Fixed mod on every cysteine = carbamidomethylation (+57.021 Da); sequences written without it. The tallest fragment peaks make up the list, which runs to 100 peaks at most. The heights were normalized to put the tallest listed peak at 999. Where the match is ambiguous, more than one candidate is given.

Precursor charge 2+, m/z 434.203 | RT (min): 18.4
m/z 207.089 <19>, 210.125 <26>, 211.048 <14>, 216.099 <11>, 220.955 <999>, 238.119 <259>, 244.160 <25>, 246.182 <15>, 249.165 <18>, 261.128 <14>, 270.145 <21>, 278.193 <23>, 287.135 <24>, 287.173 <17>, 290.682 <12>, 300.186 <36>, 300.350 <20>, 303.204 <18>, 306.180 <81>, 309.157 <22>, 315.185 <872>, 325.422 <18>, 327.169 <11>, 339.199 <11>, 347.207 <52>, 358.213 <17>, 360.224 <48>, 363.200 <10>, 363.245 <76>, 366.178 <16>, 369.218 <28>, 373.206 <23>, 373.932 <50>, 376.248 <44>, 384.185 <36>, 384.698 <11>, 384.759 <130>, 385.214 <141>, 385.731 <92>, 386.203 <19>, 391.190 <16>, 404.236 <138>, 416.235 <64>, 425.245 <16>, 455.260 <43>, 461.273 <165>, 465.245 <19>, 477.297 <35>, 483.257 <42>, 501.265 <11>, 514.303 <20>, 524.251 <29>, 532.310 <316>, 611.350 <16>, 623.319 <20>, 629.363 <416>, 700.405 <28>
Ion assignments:
246.182 y2
303.204 y3
360.224 y4
461.273 y5
532.310 y6
629.363 y7
315.185 y7++
700.405 y8
514.303 y6-H2O
611.350 y7-H2O
306.180 y7-H2O++
238.119 b3-H3PO4
309.157 b4-H3PO4
524.251 b7-H3PO4
623.319 b8-H3PO4
211.048 a2
385.214 parent-H3PO4++
216.099 int. TGG
270.145 int. PAT
287.135 int. ATGG
327.169 int. PATG
483.257 int. PATGGV
ID: S(ph)APATGGVK 99%
PTMs: phosphorylation on S1 | Elemental formula: C33H59N10O15P | Calculated monoisotopic mass: 866.3899 Da | Bonds covered: 7 of 8 | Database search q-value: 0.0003 | Observed mass: 866.391 Da | Residues whose order the peaks leave open: V8-K9

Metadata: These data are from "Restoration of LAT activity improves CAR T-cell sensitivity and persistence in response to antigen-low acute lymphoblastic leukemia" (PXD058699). Taxon: Homo sapiens. Experimental condition: strain: Jurkat (CD22BBz CAR clone) co-incubated with NALM6; material: cells; time: 15 min co-incubation; extract: phosphopeptides (TiO2 and Fe-NTA enrichment); fraction: high pH fraction 11. Proteolysis was carried out with trypsin. MS2 spectra: HCD, acquired on Q Exactive HF-X.